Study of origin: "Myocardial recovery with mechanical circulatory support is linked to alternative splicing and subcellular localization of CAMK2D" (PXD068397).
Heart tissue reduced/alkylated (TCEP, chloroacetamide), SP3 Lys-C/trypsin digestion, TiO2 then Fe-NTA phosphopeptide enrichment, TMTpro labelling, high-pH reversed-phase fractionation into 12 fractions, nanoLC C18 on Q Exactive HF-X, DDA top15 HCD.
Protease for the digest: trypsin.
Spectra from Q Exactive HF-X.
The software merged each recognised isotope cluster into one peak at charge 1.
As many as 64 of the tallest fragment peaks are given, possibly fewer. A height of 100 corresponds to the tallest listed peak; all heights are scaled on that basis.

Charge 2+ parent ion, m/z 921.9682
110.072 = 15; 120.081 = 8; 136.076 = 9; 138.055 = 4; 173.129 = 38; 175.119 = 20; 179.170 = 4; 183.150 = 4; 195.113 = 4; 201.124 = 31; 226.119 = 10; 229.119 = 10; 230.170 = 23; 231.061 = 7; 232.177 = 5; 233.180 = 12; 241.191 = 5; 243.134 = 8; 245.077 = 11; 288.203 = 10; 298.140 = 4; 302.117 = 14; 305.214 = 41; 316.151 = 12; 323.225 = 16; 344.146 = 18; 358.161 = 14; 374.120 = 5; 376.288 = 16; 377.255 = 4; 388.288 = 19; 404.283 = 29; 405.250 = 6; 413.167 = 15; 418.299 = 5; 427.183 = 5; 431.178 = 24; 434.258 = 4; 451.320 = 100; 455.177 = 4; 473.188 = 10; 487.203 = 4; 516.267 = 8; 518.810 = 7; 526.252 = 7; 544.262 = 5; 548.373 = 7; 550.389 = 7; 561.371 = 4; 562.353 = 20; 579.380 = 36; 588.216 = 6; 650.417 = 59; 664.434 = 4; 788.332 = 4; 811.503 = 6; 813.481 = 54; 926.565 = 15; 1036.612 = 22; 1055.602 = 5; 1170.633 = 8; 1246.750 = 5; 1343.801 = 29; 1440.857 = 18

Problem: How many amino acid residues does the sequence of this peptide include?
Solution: It has 13 residues.

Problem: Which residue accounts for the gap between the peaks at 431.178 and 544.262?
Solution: The gap amounts to 113.084; the matching residue is leucine or isoleucine (L/I) at residue mass 113.084.

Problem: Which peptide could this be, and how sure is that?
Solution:
  SIDDLEDELYAQK(+304.21) (prob. 0.99)

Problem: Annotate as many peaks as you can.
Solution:
m/z 136.076: immonium Y
m/z 173.129: a2
m/z 201.124: b2
m/z 229.119: internal-ID
m/z 231.061: internal-DD
m/z 243.134: internal-LE
m/z 245.077: internal-ED
m/z 298.140: b3-H2O
m/z 305.214: whole tag
m/z 316.151: b3
m/z 344.146: internal-IDD
m/z 358.161: internal-DLE
m/z 374.120: internal-EDE
m/z 413.167: b4-H2O
m/z 431.178: b4
m/z 451.320: y1
m/z 473.188: internal-DDLE
m/z 487.203: internal-LEDE
m/z 516.267: a5
m/z 526.252: b5-H2O
m/z 544.262: b5
m/z 561.371: y2-H2O
m/z 562.353: y2-NH3
m/z 579.380: y2
m/z 650.417: y3
m/z 788.332: b7
m/z 813.481: y4
m/z 926.565: y5
m/z 1055.602: y6
m/z 1170.633: y7